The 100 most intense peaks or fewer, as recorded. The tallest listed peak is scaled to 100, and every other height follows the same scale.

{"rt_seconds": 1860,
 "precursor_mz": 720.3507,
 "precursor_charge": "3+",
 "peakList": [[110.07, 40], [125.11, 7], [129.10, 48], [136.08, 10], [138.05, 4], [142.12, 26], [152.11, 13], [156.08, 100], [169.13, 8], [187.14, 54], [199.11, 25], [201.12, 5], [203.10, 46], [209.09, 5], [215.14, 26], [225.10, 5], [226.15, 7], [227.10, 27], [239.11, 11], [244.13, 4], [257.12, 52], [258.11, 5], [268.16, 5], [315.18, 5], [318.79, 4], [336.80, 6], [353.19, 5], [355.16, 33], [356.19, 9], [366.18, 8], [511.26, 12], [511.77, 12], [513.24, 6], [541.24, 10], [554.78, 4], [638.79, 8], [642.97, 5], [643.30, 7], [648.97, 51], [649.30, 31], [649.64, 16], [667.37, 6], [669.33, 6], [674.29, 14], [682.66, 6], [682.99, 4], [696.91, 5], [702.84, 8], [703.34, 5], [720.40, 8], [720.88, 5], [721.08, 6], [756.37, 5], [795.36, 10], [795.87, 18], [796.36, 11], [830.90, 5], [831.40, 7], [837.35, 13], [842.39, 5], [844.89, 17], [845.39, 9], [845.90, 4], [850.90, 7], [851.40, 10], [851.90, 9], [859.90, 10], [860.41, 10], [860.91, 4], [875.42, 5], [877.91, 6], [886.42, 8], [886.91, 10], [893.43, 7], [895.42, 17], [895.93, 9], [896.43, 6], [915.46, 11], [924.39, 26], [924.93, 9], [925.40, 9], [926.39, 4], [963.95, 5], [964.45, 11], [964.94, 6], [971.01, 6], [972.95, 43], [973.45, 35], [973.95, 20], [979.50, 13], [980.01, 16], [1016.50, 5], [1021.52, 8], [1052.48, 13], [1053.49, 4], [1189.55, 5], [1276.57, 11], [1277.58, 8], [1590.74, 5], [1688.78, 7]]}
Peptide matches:
1. LTPEQWKSHKSYSCQVTH	99%
Precursor error: +1.7 ppm | Explained intensity: 62% | Cleavages seen: 13 of 17 | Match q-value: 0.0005 | Organism: Homo sapiens | Neutral mass: 2158.030 Da | Order not fixed by the main ion series: L1-T2, P3-E4, S13-Q15
Fragment ions: immonium H at 110.07 | immonium Y at 136.08 | y1 at 156.08 | a2 at 187.14 | internal-TP at 199.11 | internal-VT at 201.12 | internal-PE-H2O at 209.09 | b2 at 215.14 | internal-SH at 225.10 | internal-PE at 227.10 | y2-H2O at 239.11 | y2 at 257.12 | internal-EQ at 258.11 | internal-WK at 315.18 | internal-KSH at 353.19 | internal-PEQ at 355.16 | y3 at 356.19 | internal-PEQW at 541.24 | y11²⁺ at 638.79 | y16³⁺ at 648.97 | y16³⁺ M+1 at 649.30 | y16³⁺ M+2 at 649.64 | internal-PEQWK at 669.33 | y6 at 674.29 | y12²⁺ at 702.84 | y12²⁺ M+1 at 703.34 | internal-PEQWKS at 756.37 | y13²⁺ at 795.87 | y7 at 837.35 | y14-H2O²⁺ at 850.90 | y14-NH3²⁺ at 851.40 | y14-NH3²⁺ M+1 at 851.90 | y14²⁺ at 859.90 | b15-H2O²⁺ at 893.43 | y8 at 924.39 | y8 M+1 at 925.40 | y16-H2O²⁺ at 963.95 | y16-NH3²⁺ at 964.45 | y16-NH3²⁺ M+1 at 964.94 | y16²⁺ at 972.95 | y16²⁺ M+1 at 973.45 | y16²⁺ M+2 at 973.95 | y9 at 1052.48 | y10 at 1189.55 | y11 at 1276.57 | y13 at 1590.74

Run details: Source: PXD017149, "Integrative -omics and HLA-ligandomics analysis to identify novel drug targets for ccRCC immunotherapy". The analysed material came from Homo sapiens. Conditions of this sample: material: tumor tissue; clinical group: clear cell renal cell carcinoma; extract: HLA class II peptides (Tü39 and L243 immunoprecipitation). Measurement was carried out with no protease digestion. Setup: LTQ Orbitrap, HCD.